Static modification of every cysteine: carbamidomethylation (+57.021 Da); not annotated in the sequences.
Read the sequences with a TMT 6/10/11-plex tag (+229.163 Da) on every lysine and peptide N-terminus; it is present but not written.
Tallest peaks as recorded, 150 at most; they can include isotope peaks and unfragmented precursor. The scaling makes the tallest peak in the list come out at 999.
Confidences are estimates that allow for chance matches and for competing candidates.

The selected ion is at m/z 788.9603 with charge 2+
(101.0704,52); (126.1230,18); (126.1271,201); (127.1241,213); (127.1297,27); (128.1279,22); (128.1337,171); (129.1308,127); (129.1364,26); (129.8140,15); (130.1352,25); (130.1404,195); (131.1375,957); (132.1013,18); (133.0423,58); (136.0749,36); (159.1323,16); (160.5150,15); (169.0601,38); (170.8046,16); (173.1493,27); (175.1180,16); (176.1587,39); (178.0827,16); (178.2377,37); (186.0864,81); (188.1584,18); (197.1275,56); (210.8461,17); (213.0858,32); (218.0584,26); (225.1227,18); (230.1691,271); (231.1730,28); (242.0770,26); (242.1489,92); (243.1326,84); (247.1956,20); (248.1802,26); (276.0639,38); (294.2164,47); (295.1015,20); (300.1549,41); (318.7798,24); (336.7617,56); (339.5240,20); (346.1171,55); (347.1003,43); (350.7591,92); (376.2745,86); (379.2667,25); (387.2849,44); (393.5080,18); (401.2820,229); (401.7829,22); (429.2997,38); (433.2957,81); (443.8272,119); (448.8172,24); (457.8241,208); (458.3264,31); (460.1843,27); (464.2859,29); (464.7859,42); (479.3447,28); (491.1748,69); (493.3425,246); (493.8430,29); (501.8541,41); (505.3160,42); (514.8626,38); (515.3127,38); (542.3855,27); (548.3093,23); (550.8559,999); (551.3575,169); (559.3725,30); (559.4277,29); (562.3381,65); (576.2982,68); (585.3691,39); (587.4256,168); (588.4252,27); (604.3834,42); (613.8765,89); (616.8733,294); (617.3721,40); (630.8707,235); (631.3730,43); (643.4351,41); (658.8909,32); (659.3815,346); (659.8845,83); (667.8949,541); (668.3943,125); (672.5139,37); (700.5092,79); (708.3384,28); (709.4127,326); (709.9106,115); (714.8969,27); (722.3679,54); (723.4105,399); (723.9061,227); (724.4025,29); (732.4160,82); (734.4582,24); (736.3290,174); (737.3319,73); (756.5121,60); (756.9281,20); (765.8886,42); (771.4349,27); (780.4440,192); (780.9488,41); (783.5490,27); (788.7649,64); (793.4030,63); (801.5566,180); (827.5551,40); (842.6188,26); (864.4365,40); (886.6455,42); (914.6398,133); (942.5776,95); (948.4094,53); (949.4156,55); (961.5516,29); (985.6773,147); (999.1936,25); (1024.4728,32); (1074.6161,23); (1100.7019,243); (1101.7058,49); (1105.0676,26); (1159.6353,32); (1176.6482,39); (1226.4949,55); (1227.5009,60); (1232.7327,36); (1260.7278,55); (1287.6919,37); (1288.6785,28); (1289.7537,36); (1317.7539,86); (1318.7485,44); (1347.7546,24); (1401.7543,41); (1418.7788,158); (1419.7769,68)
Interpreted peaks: b6 2+ 550.8559; tag reporter 131.1375; b9 2+ 723.4105; b8 2+ 659.3815; whole tag 230.1691; b5 2+ 493.3425; b6 1100.7019; b7 2+ 630.8707; b9 2+ isotope 723.9061; tag reporter 127.1241; tag reporter 126.1271; tag reporter 130.1404; parent-NH3 2+ 780.4440; b3 801.5566; tag reporter 128.1337; b6 2+ isotope 551.3575; b1 587.4256; b5 985.6773; b4 914.6398; tag reporter 129.1308; y2-H2O 242.1489; b8 1317.7539; y2-NH3 243.1326; b8 2+ isotope 659.8845; internal GQ 186.0864; b2 700.5092; immonium C(cam) 133.0423; b7 1260.7278; internal CGQ 346.1171; immonium Q 101.0704; b6 isotope 1101.7058; b8 isotope 1318.7485; b7 2+ isotope 631.3730; internal ADC 347.1003; a4 886.6455; y3-NH3 300.1549; parent-NH3 2+ isotope 780.9488; internal DC 276.0639; a2 672.5139; a7 1232.7327; a8 1289.7537; b9 2+ 2nd isotope 724.4025; b5 2+ isotope 493.8430; a1 559.4277; whole tag isotope 231.1730; b9-NH3 2+ 714.8969; b3-H2O 783.5490; y4-NH3 460.1843; b1 isotope 588.4252; tag reporter 127.1297; internal CG 218.0584; tag reporter 129.1364; tag reporter 130.1352; tag reporter 128.1279; tag reporter 126.1230; y1 132.1013
Putative peptide: KITIADCGQI, 99%
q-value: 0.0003
Measured neutral mass: 1575.906 Da
Order not fixed by the main ion series: none

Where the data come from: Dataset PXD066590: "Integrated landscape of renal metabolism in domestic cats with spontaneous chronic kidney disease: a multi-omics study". Organism of origin: Felis catus. Recorded for this sample: material: kidney cortex. Peptides were generated by digestion with trypsin. Data were collected on Orbitrap Fusion Lumos.